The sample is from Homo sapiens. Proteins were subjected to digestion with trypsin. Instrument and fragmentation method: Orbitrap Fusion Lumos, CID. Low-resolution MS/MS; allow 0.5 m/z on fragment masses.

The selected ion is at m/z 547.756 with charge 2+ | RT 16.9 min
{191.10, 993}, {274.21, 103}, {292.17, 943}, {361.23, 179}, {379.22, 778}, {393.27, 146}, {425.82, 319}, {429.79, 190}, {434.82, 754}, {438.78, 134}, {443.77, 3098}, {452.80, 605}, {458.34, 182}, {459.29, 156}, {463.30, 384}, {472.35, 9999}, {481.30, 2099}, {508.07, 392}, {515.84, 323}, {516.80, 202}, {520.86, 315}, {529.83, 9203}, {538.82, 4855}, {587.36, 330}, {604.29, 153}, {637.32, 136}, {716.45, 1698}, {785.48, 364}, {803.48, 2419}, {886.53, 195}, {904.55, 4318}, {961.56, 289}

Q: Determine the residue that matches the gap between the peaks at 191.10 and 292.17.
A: The observed gap, 101.07, agrees with the residue mass of threonine (T), 101.05.

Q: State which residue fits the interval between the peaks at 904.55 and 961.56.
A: Peak-to-peak difference 57.01; matches glycine (G), residue mass 57.02.

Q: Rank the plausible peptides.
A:
1. [TMT6plex]-VEEESTGD: 99%

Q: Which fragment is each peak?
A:
y2: 191.10
y3-H2O: 274.21
y3: 292.17
y4-H2O: 361.23
y4: 379.22
b2: 458.34
precursor-H2O^2+: 538.82
b3: 587.36
b4: 716.45
b5-H2O: 785.48
b5: 803.48
b6-H2O: 886.53
b6: 904.55
b7: 961.56

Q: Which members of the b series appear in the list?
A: b2, b3, b4, b5, b6 and b7.

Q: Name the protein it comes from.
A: Wings apart-like protein homolog (WAPL, Q7Z5K2), residues 64 to 71.

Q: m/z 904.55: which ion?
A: At m/z 904.55: b6, corresponding to the first 6 residues (VEEEST), charge 1+.

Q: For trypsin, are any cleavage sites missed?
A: None present.